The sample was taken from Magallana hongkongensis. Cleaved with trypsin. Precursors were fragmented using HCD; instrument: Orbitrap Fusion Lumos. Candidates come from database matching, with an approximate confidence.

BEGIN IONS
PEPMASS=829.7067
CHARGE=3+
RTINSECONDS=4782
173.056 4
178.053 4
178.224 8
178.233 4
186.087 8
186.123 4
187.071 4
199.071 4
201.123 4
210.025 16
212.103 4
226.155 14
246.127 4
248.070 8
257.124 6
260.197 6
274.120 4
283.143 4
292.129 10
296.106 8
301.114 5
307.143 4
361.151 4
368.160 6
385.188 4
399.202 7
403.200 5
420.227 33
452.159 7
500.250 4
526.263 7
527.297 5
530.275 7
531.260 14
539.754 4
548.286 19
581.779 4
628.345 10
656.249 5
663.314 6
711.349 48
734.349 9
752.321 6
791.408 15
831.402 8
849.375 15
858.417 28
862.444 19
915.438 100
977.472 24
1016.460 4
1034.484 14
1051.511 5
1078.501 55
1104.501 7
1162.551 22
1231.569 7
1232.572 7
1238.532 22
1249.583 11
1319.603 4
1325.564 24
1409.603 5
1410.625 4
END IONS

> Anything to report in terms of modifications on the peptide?
Yes, it is modified: carbamidomethylation on C13 and carbamidomethylation on C19.

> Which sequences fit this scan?
KPPGFTYADGQSC[Carbamidomethyl]YGFYQC[Carbamidomethyl]IK [0.99]

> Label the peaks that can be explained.
260.20: y2; 420.23: y3; 548.29: y4; 711.35: y5; 858.42: y6; 915.44: y7; 1078.50: y8; 539.75: y8(2+); 1238.53: y9; 1325.56: y10; 226.16: b2; 527.30: b5; 628.35: b6; 791.41: b7; 862.44: b8; 977.47: b9; 1034.48: b10; 1162.55: b11; 581.78: b11(2+); 1249.58: b12; 1409.60: b13; 403.20: y3-17; 530.28: y4-18; 531.26: y4-17; 1231.57: b12-18; 173.06: int(DG); 186.09: int(GQ); 187.07: int(AD); 246.13: int(C[Carbamidomethyl]I-28); 248.07: int(SC[Carbamidomethyl]); 274.12: int(C[Carbamidomethyl]I); 292.13: int(YQ); 301.11: int(DGQ); 368.16: int(YGF); 399.20: int(PPGF); 452.16: int(YQC[Carbamidomethyl]); 500.25: int(PPGFT); 663.31: int(PPGFTY); 1232.57: b12-18 M+1